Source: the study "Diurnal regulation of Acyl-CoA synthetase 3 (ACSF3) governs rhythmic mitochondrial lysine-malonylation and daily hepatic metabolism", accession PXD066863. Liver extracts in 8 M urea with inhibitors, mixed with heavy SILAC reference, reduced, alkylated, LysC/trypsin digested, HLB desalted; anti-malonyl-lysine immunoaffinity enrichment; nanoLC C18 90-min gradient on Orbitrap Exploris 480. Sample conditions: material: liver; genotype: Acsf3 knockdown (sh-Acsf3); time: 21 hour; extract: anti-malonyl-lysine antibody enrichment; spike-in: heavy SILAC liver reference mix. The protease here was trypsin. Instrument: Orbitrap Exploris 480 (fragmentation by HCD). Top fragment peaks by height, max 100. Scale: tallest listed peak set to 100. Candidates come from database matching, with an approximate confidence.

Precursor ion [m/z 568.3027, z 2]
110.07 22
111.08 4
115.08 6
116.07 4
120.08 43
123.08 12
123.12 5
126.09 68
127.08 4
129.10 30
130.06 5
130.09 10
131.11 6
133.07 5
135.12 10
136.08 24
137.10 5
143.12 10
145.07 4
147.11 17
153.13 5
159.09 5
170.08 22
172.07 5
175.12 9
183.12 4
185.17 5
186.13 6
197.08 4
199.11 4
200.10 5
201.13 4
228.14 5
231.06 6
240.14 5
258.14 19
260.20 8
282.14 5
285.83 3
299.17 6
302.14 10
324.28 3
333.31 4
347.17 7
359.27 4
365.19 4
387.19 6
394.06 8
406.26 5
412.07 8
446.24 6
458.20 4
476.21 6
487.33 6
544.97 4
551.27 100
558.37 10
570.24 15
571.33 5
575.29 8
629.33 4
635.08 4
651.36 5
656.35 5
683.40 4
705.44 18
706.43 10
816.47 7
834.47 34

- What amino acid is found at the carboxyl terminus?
  Lysine, written K.

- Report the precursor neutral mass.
  Take the m/z, subtract 1.00728, multiply what remains by 2, and you get 1134.591 Da.

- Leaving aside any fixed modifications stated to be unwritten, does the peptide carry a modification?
  Yes, malonylation on K2.

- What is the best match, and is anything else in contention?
  SK[+86.0004]EFAQVIK, probability 99%

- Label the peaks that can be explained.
  120.08  imm(F)
834.47  y7
129.10  y1-H2O
705.44  y6
147.11  y1
130.09  y1-NH3
558.37  y5
302.14  b2
260.20  y2
816.47  y7-H2O
347.17  internal FAQ
299.17  internal AQV
487.33  y4
359.27  y3

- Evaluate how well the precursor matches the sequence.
  Error -1.1 ppm vs. calculated m/z 568.3033.

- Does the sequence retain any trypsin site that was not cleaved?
  No site was missed.